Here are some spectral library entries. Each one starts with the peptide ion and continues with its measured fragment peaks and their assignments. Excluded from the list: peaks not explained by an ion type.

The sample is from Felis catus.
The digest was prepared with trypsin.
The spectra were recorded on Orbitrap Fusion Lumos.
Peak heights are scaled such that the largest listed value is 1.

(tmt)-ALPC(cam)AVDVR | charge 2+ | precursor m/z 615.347
```text
274.187|1.00 <y2>
956.507|0.53 <b7>
414.291|0.31 <b2>
301.207|0.28 <b1>
230.170|0.21 <cleaved tag>
816.403|0.18 <y7>
175.119|0.17 <y1>
742.412|0.11 <b5>
929.488|0.08 <y8>
543.223|0.07 <int PC(cam)AVD>
386.297|0.06 <a2>
257.161|0.06 <y2-NH3>
273.212|0.05 <a1>
841.478|0.05 <b6>
671.378|0.04 <b4>
799.378|0.04 <y7-NH3>
329.129|0.04 <int PC(cam)A>
428.194|0.03 <int PC(cam)AV>
643.378|0.03 <a4>
```
How sure: 99%